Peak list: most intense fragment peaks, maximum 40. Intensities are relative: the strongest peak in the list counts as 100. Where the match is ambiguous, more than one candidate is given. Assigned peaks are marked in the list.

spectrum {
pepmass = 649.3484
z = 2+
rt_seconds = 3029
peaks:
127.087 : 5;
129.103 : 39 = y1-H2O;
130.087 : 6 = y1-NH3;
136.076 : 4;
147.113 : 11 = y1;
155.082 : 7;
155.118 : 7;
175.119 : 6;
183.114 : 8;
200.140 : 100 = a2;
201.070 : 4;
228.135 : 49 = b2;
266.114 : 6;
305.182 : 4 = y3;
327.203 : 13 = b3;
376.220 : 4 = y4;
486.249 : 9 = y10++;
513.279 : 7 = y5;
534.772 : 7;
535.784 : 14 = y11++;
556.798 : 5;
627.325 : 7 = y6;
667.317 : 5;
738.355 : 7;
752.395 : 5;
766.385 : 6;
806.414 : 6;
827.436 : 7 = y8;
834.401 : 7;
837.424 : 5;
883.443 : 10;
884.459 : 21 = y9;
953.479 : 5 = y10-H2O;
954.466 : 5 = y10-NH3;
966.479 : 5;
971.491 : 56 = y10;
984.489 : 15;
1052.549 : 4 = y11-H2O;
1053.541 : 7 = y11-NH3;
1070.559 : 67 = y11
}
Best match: NIVSGSLNHAASK [0.99]
PTMs: none; Chemical formula: C54H92N18O19; Monoisotopic mass: 1296.6786 Da; Precursor mass error: +2.8 ppm; Precursor neutral mass: 1296.682 Da

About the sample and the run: Sample species: Homo sapiens. The sample: material: stimulated saliva; extract: LysC and trypsin digest; method: nano-LC C18 reversed phase, Q Exactive HF, top12 DDA HCD. These are HCD spectra.